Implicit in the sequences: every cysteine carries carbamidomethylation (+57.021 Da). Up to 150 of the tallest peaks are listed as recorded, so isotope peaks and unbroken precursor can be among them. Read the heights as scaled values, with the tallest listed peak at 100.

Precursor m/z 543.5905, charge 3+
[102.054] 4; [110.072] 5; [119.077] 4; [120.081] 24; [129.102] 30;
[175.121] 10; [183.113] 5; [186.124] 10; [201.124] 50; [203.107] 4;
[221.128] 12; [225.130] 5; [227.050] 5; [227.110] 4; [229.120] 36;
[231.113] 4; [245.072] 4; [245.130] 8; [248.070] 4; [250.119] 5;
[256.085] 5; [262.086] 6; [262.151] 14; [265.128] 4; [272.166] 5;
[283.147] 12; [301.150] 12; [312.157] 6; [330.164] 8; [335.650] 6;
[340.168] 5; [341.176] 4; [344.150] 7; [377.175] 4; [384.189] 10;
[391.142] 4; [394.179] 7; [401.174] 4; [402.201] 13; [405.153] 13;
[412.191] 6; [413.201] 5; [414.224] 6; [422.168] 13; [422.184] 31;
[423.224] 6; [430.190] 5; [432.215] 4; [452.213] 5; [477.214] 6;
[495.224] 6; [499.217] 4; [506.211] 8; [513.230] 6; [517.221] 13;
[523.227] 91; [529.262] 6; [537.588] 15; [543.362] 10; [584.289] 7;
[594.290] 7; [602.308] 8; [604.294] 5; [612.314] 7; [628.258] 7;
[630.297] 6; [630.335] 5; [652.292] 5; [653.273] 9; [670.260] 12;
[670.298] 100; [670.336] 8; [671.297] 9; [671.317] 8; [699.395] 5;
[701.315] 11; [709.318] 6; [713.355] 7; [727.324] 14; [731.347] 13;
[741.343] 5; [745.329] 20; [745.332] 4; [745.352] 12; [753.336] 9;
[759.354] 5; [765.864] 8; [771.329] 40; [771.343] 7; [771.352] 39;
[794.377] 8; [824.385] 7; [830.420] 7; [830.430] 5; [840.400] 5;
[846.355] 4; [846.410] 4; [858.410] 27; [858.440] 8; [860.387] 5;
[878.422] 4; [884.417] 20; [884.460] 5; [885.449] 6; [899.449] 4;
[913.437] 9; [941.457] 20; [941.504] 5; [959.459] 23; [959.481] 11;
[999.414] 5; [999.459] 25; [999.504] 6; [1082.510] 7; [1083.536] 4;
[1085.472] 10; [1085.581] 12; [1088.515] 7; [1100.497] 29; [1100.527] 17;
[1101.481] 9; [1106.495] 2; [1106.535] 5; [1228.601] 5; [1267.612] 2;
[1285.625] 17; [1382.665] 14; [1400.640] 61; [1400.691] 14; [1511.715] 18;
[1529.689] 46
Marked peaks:
175.121 y1 +R
262.151 y2 +S
422.184 y3 +C
523.227 y4 +T
670.298 y5 +F
335.650 y5++
771.343 y6 +T
884.417 y7 +I
999.459 y8 +D
1100.497 y9 +T
1228.601 y10 +K
1285.625 y11 +G
1400.640 y12 +D
1529.689 y13 +E
229.120 b2 +VE
344.150 b3 +D
401.174 b4 +G
529.262 b5 +K
265.128 b5++
630.297 b6 +T
745.329 b7 +D
858.410 b8 +I
959.459 b9 +T
1106.535 b10 +F
604.294 b11++ +T
245.130 y2-NH3
405.153 y3-NH3
506.211 y4-NH3
652.292 y5-H2O
653.273 y5-NH3
753.336 y6-H2O
377.175 y6-H2O++
1082.510 y9-H2O
1267.612 y11-H2O
1382.665 y12-H2O
1511.715 y13-H2O
612.314 b6-H2O
727.324 b7-H2O
840.400 b8-H2O
941.457 b9-H2O
1088.515 b10-H2O
201.124 a2
602.308 a6
830.420 a8
537.588 parent-H2O+++
186.124 internal GK
245.072 internal ED
248.070 internal CS
262.086 internal TC
301.150 internal DGK
312.157 internal TDI-H2O
330.164 internal TDI
402.201 internal DGKT
430.190 internal EDGK
102.054 immonium E
120.081 immonium F
671.297 y5 iso1
Top candidate: VEDGKTDITFTCSR
Confidence: 0.99
Close rivals: none
Mods: only the fixed ones | Bonds covered: 13 of 13 | Observed mass: 1627.750 Da | Residues whose order the peaks leave open: none

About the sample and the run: Sample details: organism: Mycobacterium bovis BCG; medium: Sauton medium; extract: SDS-PAGE gel band, in-gel trypsin digest. Digested with trypsin. The peptides were measured on TripleTOF 5600.